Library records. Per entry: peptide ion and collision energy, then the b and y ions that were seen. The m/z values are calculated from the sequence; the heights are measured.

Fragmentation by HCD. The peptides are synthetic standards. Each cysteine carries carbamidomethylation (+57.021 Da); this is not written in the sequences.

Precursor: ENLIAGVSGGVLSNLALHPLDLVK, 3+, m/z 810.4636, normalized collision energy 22
147.1128 1 y1
244.0928 15 b2
357.1768 40 b3
359.2653 1 y3
470.2609 24 b4
541.2980 16 b5
598.3195 4 b6
616.8717 1 y11++
660.3877 2 y12++
684.4291 4 y6
697.3879 9 b7
716.9297 3 y13++
784.4199 5 b8
794.9747 6 y15++
821.4880 4 y7
823.4854 26 y16++
841.4414 1 b9
867.0015 64 y17++
898.4629 1 b10
916.5356 13 y18++
934.5720 1 y8
945.0464 79 y19++
980.5649 100 y20++
1005.6091 1 y9
1037.1069 27 y21++
1093.6490 5 y22++
1319.7682 1 y12

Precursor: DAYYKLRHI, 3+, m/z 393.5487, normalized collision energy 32
132.1019 11 y1
187.0713 17 b2
269.1608 20 y2
333.7241 23 y5++
350.1347 3 b3
415.2558 46 y6++
425.2619 39 y3
496.7874 31 y7++
532.3060 7 y8++
538.3460 100 y4
666.4410 94 y5
829.5043 41 y6
910.4781 2 b7

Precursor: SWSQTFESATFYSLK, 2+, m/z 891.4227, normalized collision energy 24
147.1128 14 y1
260.1969 12 y2
274.1186 62 b2
347.2289 30 y3
489.2092 16 b4
590.2569 14 b5
758.4083 28 y6
829.4454 22 y7
916.4775 51 y8
1045.5200 88 y9
1192.5885 100 y10
1293.6361 100 y11
1421.6947 20 y12
1508.7268 81 y13

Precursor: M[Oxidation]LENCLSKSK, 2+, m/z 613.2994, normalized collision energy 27
147.1128 17 y1
234.1448 44 y2
261.1267 63 b2
362.2398 16 y3
390.1693 38 b3
418.7184 3 y7++
449.2718 32 y4
483.2397 14 y8++
496.7306 1 b8++
504.2122 8 b4
539.7817 10 y9++
562.3559 15 y5
664.2429 10 b5
722.3865 20 y6
777.3270 8 b6
836.4294 69 y7
864.3590 4 b7
965.4720 100 y8
992.4540 7 b8
1078.5562 14 y9

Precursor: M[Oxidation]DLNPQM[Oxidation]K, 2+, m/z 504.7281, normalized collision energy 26
147.1128 8 y1
263.0696 47 b2
294.1482 12 y2
317.1549 1 y5++
373.6969 3 y6++
376.1537 37 b3
422.2068 4 y3
490.1966 34 b4
519.2595 100 y4
587.2494 1 b5
633.3025 57 y5
715.3079 2 b6
746.3865 28 y6
861.4135 12 y7

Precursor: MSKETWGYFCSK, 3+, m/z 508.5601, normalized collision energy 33
147.1128 14 y1
219.0798 6 b2
234.1448 29 y2
271.1256 6 y4++
347.1747 2 b3
352.6573 3 y5++
394.1755 46 y3
410.6866 2 b7++
474.2076 2 y7++
476.2173 4 b4
541.2439 93 y4
577.2650 8 b5
653.3002 7 y10++
696.8163 17 y11++
704.3073 29 y5
761.3287 100 y6
763.3444 7 b6
820.3658 7 b7
947.4080 16 y7
1048.4557 14 y8
1177.4983 17 y9

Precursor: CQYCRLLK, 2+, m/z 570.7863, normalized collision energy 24
147.1128 70 y1
260.1969 22 y2
289.0965 43 b2
373.2809 5 y3
384.6494 13 b5++
441.1915 74 b6++
452.1598 8 b3
490.7709 14 y7++
497.7335 44 b7++
529.3820 11 y4
612.1905 5 b4
689.4127 20 y5
768.2916 7 b5
852.4760 69 y6
881.3757 33 b6
980.5346 7 y7
994.4597 100 b7

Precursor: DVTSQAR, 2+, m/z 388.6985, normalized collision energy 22
175.1190 3 y1
215.1026 27 b2
246.1561 2 y2
281.6508 9 y5++
316.1503 4 b3
374.2146 5 y3
461.2467 18 y4
562.2944 100 y5

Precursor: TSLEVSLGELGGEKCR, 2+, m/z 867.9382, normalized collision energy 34
175.1190 19 y1
189.0870 16 b2
302.1711 12 b3
335.1496 5 y2
431.2137 34 b4
463.2446 15 y3
503.2427 6 y9++
530.2820 4 b5
559.7848 3 y10++
603.3008 10 y11++
649.3086 10 y5
652.8350 4 y12++
706.3301 36 y6
717.3563 7 y13++
773.8983 5 y14++
819.4141 35 y7
948.4567 14 y8
1005.4782 89 y9
1118.5623 38 y10
1205.5942 100 y11
1304.6627 34 y12
1433.7053 12 y13